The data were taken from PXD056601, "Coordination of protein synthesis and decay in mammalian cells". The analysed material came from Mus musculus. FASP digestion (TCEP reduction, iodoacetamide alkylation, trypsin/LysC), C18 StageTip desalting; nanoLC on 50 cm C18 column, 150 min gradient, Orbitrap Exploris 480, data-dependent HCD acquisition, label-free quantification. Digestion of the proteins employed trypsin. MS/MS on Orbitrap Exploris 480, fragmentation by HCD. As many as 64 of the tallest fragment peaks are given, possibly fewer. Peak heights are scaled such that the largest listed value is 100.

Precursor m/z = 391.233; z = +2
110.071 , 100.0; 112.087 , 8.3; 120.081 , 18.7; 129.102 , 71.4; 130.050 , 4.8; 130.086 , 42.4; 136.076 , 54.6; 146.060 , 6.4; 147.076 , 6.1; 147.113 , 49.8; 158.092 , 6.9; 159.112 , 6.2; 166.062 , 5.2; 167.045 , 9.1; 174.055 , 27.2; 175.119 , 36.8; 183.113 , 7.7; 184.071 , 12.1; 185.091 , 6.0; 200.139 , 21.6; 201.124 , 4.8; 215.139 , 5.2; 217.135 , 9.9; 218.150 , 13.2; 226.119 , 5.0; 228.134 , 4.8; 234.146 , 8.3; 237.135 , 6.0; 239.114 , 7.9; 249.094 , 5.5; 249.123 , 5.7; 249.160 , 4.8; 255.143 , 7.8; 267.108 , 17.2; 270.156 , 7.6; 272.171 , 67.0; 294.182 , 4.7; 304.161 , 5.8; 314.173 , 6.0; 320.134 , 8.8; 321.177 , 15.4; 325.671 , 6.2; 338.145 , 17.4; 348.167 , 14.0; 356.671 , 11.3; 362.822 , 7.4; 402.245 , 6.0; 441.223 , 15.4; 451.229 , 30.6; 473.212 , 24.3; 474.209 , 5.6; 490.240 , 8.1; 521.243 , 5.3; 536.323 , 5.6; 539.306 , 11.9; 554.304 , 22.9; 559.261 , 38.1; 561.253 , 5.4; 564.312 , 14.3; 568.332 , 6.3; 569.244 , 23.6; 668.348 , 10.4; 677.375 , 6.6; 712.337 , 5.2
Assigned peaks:
y1 +K 147.11
y2 +A 218.15
b2 +HE 267.11
b3 +A 338.15
b4 +L 451.23
b4++ 226.12
b5 +L 564.31
y1-H2O 129.10
y1-NH3 130.09
y2-H2O 200.14
y2-NH3 201.12
b2-H2O 249.09
b3-H2O 320.13
a2 239.11
internal-EAL 314.17
Imm-H 110.07
Leading candidate: HEALLAK
Est. probability: 99%
Other possibilities: n/a
Modified residues: none; Formula: C35H60N10O10; Calculated monoisotopic mass: 780.4494 Da; Bond coverage: 5 of 6; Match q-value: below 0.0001; Residues whose order the peaks leave open: H1-E2